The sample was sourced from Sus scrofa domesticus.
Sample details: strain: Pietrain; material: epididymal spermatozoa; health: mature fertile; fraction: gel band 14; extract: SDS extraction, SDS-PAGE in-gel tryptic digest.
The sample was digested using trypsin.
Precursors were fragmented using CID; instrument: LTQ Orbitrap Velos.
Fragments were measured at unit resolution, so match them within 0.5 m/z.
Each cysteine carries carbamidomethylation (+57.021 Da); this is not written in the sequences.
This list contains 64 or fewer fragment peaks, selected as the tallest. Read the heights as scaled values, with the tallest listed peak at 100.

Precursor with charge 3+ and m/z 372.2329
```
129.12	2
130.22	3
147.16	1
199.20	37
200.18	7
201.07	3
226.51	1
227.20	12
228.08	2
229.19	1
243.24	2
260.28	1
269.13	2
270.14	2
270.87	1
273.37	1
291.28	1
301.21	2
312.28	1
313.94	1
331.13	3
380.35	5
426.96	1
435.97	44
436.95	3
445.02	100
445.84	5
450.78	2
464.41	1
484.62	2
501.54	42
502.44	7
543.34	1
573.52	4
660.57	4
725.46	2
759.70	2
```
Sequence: IIEVSGQKIK
Match confidence: 0.99
Alternative assignments: n/a
Mods: none
Chemical formula: C50H91N13O15
Monoisotopic mass: 1113.6758 Da
Mass error: +1.0 ppm
Matched intensity: 82%
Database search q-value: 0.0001
Order not fixed by the main ion series: G6-K10
What each peak is: 130.22 = y1-NH3 | 199.20 = a2 | 227.20 = b2 | 243.24 = y2-NH3 | 331.13 = y6(2+) | 380.35 = y7(2+) | 435.97 = y8-H2O(2+) | 445.02 = y8(2+) | 501.54 = y9(2+) | 573.52 = y5 | 660.57 = y6